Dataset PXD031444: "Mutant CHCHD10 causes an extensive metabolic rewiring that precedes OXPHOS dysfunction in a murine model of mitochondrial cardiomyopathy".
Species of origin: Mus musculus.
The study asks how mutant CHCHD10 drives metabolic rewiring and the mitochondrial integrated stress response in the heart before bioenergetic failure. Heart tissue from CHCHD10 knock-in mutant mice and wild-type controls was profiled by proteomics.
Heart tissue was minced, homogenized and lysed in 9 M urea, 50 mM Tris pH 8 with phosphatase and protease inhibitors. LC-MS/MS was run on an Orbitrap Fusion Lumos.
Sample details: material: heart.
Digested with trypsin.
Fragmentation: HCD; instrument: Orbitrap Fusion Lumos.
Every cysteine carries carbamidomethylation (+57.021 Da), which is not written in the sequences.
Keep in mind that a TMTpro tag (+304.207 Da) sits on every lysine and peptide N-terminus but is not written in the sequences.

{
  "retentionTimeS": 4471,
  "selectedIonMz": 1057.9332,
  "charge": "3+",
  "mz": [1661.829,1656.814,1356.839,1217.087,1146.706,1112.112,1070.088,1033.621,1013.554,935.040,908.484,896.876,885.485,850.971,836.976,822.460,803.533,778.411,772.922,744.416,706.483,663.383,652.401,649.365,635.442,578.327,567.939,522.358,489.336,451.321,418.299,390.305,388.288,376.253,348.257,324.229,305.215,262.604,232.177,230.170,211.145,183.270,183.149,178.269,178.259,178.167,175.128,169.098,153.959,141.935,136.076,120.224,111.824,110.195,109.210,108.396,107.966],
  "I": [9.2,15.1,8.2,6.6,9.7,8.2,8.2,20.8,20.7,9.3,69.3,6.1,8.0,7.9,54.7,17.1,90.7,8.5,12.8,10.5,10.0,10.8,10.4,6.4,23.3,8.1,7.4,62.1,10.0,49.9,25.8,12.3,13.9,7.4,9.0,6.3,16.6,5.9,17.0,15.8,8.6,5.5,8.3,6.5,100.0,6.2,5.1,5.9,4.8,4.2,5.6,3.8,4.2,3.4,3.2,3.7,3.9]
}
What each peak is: y1 (451.321); y2 (522.358); y3 (635.442); y4 (706.483); y5 (803.533); y7 (1033.621); y8 (1146.706); y10 (1356.839); b1 (418.299); b2 (578.327); b3 (649.365); b4 (778.411); b7++ (744.416); b8++ (772.922); b9++ (822.460); b10++ (850.971); b11++ (908.484); b13++ (1013.554); b14++ (1070.088); b15-NH3++ (1112.112); a1 (390.305); internal PA (169.098); internal PI-CO (183.149); internal PI (211.145); internal PIL (324.229); Imm-Y (136.076); tag ion (305.215)
Best match: ICAENKYGVGDPILTEPAIAK
Posterior probability: 0.99
Modifications: only the fixed ones; Molecular formula: C124[13C]21H238N28[15N]6O41S; Monoisotopic mass: 3170.7831 Da; Error: -1.7 ppm; Intensity explained: 59%; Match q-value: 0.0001; Source protein: Titin (Ttn, A2ASS6); Observed mass: 3170.778 Da; Order not fixed by the main ion series: N5-Y7, P12-I13, T15-E16